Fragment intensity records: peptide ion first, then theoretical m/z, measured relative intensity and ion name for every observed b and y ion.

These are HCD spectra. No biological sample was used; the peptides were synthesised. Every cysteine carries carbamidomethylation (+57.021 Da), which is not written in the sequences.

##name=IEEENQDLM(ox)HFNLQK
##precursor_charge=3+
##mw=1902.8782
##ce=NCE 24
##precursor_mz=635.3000
#1 [147.113, 60] "y1"
#2 [243.134, 500] "b2"
#3 [275.171, 20] "y2"
#4 [372.177, 50] "b3"
#5 [388.255, 30] "y3"
#6 [501.219, 30] "b4"
#7 [502.298, 30] "y4"
#8 [523.776, 40] "y8++"
#9 [581.290, 50] "y9++"
#10 [645.319, 50] "y10++"
#11 [649.367, 20] "y5"
#12 [702.340, 160] "y11++"
#13 [758.822, 30] "b12++"
#14 [766.862, 170] "y12++"
#15 [786.426, 40] "y6"
#16 [815.364, 20] "b13++"
#17 [831.383, 999] "y13++"
#18 [858.348, 20] "b7"
#19 [879.394, 20] "b14++"
#20 [895.904, 470] "y14++"
#21 [933.461, 20] "y7"
#22 [1161.572, 10] "y9"
#23 [1516.637, 10] "b12"

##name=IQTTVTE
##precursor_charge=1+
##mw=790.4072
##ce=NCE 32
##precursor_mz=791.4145
#1 [148.060, 40] "y1"
#2 [242.150, 999] "b2"
#3 [249.108, 390] "y2"
#4 [343.198, 290] "b3"
#5 [348.177, 90] "y3"
#6 [444.245, 120] "b4"
#7 [543.314, 80] "b5"
#8 [550.272, 70] "y5"
#9 [644.361, 30] "b6"

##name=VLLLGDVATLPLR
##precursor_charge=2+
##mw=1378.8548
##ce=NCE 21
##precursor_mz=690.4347
#1 [175.119, 40] "y1"
#2 [213.160, 679] "b2"
#3 [288.203, 10] "y2"
#4 [326.244, 999] "b3"
#5 [385.256, 719] "y3"
#6 [439.328, 380] "b4"
#7 [496.349, 110] "b5"
#8 [498.340, 230] "y4"
#9 [527.816, 80] "y10++"
#10 [584.358, 659] "y11++"
#11 [599.388, 340] "y5"
#12 [611.376, 130] "b6"
#13 [640.900, 70] "y12++"
#14 [670.425, 569] "y6"
#15 [710.445, 200] "b7"
#16 [769.493, 160] "y7"
#17 [781.482, 120] "b8"
#18 [882.529, 90] "b9"
#19 [884.520, 180] "y8"
#20 [941.541, 869] "y9"
#21 [995.614, 80] "b10"
#22 [1054.625, 360] "y10"
#23 [1167.710, 170] "y11"

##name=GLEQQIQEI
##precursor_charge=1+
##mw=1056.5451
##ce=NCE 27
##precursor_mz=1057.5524
#1 [132.102, 80] "y1"
#2 [300.155, 220] "b3"
#3 [389.203, 220] "y3"
#4 [428.214, 470] "b4"
#5 [556.273, 699] "b5"
#6 [669.357, 999] "b6"
#7 [797.415, 150] "b7"
#8 [926.458, 440] "b8"

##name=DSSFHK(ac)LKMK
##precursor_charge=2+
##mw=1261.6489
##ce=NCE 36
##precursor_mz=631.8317
#1 [147.113, 879] "y1"
#2 [203.066, 210] "b2"
#3 [278.153, 849] "y2"
#4 [290.098, 100] "b3"
#5 [406.248, 340] "y3"
#6 [413.752, 490] "y6++"
#7 [487.286, 200] "y7++"
#8 [519.332, 350] "y4"
#9 [530.802, 280] "y8++"
#10 [558.779, 90] "b9++"
#11 [574.226, 410] "b5"
#12 [574.318, 240] "y9++"
#13 [689.438, 649] "y5"
#14 [744.331, 999] "b6"
#15 [826.497, 609] "y6"
#16 [857.415, 490] "b7"
#17 [973.565, 160] "y7"
#18 [985.510, 110] "b8"
#19 [1060.597, 100] "y8"
#20 [1116.551, 90] "b9"

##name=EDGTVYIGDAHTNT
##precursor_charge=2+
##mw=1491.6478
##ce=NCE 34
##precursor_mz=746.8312
#1 [120.066, 51] "y1"
#2 [245.077, 271] "b2"
#3 [302.098, 220] "b3"
#4 [335.156, 135] "y3"
#5 [403.146, 356] "b4"
#6 [472.215, 779] "y4"
#7 [502.214, 102] "b5"
#8 [543.252, 457] "y5"
#9 [658.279, 203] "y6"
#10 [665.278, 51] "b6"
#11 [715.301, 999] "y7"
#12 [828.385, 660] "y8"
#13 [991.448, 914] "y9"
#14 [1090.516, 254] "y10"
#15 [1248.585, 34] "y12"

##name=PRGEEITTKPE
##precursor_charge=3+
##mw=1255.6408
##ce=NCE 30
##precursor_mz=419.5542
#1 [148.060, 30] "y1"
#2 [220.616, 70] "b4++"
#3 [245.113, 460] "y2"
#4 [254.161, 50] "b2"
#5 [285.138, 220] "b5++"
#6 [288.155, 50] "y5++"
#7 [311.183, 10] "b3"
#8 [341.680, 20] "b6++"
#9 [373.208, 130] "y3"
#10 [392.203, 30] "b7++"
#11 [440.225, 160] "b4"
#12 [474.256, 150] "y4"
#13 [569.268, 999] "b5"
#14 [575.304, 330] "y5"
#15 [682.352, 120] "b6"
#16 [688.388, 20] "y6"

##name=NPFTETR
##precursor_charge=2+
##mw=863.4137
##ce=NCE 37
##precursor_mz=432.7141
#1 [175.119, 310] "y1"
#2 [212.103, 30] "b2"
#3 [276.167, 859] "y2"
#4 [327.166, 20] "y5++"
#5 [359.171, 20] "b3"
#6 [375.693, 40] "y6++"
#7 [405.209, 270] "y3"
#8 [506.257, 999] "y4"
#9 [653.325, 599] "y5"
#10 [750.378, 60] "y6"

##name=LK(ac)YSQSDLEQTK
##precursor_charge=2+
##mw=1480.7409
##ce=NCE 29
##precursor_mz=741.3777
#1 [147.113, 20] "y1"
#2 [248.160, 60] "y2"
#3 [284.197, 669] "b2"
#4 [376.219, 40] "y3"
#5 [447.260, 120] "b3"
#6 [505.262, 60] "y4"
#7 [534.292, 10] "b4"
#8 [599.783, 20] "y10++"
#9 [618.346, 100] "y5"
#10 [684.836, 110] "y11++"
#11 [733.373, 60] "y6"
#12 [820.405, 240] "y7"
#13 [948.463, 130] "y8"
#14 [1035.495, 370] "y9"
#15 [1198.559, 999] "y10"
#16 [1368.664, 30] "y11"

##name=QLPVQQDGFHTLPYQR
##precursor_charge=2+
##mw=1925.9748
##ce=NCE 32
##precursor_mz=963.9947
#1 [175.119, 140] "y1"
#2 [242.150, 100] "b2"
#3 [303.178, 40] "y2"
#4 [339.203, 60] "b3"
#5 [438.271, 30] "b4"
#6 [466.241, 40] "y3"
#7 [559.791, 30] "y9++"
#8 [563.294, 999] "y4"
#9 [566.330, 20] "b5"
#10 [617.304, 10] "y10++"
#11 [676.378, 230] "y5"
#12 [681.333, 20] "y11++"
#13 [745.363, 80] "y12++"
#14 [777.425, 250] "y6"
#15 [794.897, 40] "y13++"
#16 [843.423, 490] "y14++"
#17 [899.965, 20] "y15++"
#18 [914.484, 260] "y7"
#19 [1061.553, 60] "y8"
#20 [1118.574, 340] "y9"
#21 [1233.601, 180] "y10"
#22 [1251.612, 10] "b11"
#23 [1361.660, 160] "y11"
#24 [1364.696, 20] "b12"
#25 [1489.718, 110] "y12"
#26 [1588.787, 30] "y13"
#27 [1685.839, 160] "y14"